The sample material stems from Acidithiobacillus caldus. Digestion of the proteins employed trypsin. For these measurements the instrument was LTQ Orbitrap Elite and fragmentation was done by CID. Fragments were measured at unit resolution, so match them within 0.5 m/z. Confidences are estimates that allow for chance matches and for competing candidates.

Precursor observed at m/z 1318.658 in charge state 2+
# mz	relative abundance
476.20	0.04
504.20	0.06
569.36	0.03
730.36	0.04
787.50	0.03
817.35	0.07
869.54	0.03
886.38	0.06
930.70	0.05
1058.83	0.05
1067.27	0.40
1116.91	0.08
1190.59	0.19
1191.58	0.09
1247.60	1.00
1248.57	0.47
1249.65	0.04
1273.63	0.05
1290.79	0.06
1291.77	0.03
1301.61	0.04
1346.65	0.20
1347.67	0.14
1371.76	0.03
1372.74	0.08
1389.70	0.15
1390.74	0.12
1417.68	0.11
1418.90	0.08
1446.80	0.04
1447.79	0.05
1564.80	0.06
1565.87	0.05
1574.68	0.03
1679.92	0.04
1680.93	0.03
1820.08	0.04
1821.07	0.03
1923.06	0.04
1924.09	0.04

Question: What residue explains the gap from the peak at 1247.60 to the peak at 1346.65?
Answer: They sit 99.05 apart, and that matches valine (V) (residue mass 99.07).

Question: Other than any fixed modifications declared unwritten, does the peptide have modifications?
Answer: The answer is no.

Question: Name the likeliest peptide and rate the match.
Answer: GAYLVPLNEDFAVGPYLSYQYTR
Estimated probability: 99%

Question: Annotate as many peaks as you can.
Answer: a5 476.20, b5 504.20, y5 730.36, y6 817.35, y18^2+ 1067.27, y9 1190.59, y9 isotope 1191.58, y10 1247.60, y10 isotope 1248.57, b12-NH3 1273.63, y11 1346.65, y11 isotope 1347.67, b13-H2O 1371.76, b13-NH3 1372.74, b13 1389.70, b13 isotope 1390.74, y12 1417.68, b14 1446.80, y13 1564.80, y13 isotope 1565.87, y14 1679.92, y14 isotope 1680.93, b17 1820.08, b17 isotope 1821.07

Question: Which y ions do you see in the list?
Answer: y5, y6, y9, y10, y11, y12, y13, y14 and y18.

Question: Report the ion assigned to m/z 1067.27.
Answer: m/z 1067.27: y18^2+, the last 18 residues (PLNEDFAVGPYLSYQYTR), charge 2+.

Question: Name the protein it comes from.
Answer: Outer membrane protein beta-barrel domain-containing protein (BAE30_02915, A0A1E7Z037), residues 52 to 74.

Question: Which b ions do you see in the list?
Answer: b5, b13, b14 and b17.